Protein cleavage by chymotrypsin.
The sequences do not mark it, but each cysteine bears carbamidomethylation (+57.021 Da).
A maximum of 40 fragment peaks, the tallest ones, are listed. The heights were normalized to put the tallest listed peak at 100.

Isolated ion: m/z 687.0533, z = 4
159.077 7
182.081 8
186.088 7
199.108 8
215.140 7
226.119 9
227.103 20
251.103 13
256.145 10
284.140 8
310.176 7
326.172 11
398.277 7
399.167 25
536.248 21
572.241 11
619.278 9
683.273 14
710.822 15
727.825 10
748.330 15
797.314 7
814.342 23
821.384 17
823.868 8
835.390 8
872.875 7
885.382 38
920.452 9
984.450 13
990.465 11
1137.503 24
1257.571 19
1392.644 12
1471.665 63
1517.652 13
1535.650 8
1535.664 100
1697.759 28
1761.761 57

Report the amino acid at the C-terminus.
Y (tyrosine).

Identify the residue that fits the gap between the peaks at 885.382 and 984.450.
Between the peaks lies a gap of 99.068, matching valine (V), for which the residue mass is 99.068.

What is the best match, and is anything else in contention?
DYTRPDKNM[Oxidation]PWDPEVANQM[Oxidation]DKY (very high, 99%)

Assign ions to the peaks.
y1 = 182.08; y2 = 310.18; y4 = 572.24; y6 = 814.34; y7 = 885.38; y8 = 984.45; b4 = 536.25; b6 = 748.33; b8 = 990.47; b9 = 1137.50; b11^2 = 710.82; b12 = 1535.66; b14 = 1761.76; y5-NH3 = 683.27; y6-NH3 = 797.31; y7-CH4SO = 821.38; y8-CH4SO = 920.45; b12-CH4SO = 1471.67; b12-H2O = 1517.65; b14-CH4SO = 1697.76; b14-NH3^2 = 872.88; a2 = 251.10; int. AN = 186.09; int. PE-CO = 199.11; int. PE = 227.10; int. PW-CO = 256.15; int. PW = 284.14; int. PEV = 326.17; int. PWD = 399.17

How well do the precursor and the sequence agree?
Using the theoretical m/z of 687.0534, one obtains an error of -0.2 ppm.

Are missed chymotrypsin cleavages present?
2 altogether: after Y2 and W11.